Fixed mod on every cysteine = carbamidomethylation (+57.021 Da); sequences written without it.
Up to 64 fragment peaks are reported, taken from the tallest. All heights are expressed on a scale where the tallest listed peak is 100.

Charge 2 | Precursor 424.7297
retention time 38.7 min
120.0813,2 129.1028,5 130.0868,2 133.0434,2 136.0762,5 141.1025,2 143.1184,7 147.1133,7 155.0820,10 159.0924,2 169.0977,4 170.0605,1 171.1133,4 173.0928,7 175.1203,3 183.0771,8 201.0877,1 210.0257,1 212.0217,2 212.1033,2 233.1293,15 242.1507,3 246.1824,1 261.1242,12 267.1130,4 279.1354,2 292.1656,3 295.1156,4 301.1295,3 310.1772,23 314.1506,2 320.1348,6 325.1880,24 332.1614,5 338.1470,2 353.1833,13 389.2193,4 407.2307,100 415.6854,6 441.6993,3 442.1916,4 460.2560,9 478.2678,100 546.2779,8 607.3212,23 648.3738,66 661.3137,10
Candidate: EAGLAPYK
Match confidence: secure, 99%
Other candidates: none
Modifications: none | Monoisotopic mass: 847.4440 Da | Taxon: Homo sapiens | Measured neutral mass: 847.445 Da | Specificity: one end was not made by the enzyme
Assigned peaks:
478.2678,y4
407.2307,y3
648.3738,y6
310.1772,y2
233.1293,internal PY-CO
353.1833,b4-H2O
261.1242,internal PY
460.2560,y4-H2O
183.0771,b2-H2O
143.1184,internal GL-CO
147.1133,y1
173.0928,a2
129.1028,y1-H2O
136.0762,immonium Y
332.1614,internal APY
389.2193,y3-H2O
169.0977,internal AP
171.1133,internal GL
292.1656,y2-H2O
242.1507,internal AGL
130.0868,y1-NH3
141.1025,internal AP-CO
201.0877,b2

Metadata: The sample comes from Homo sapiens. Conditions of this sample: clinical group: ovarian cancer metastasis; extract: ECM enrichment, urea solubilization, trypsin digest. The sample was digested using trypsin. Instrument for these spectra: Q Exactive.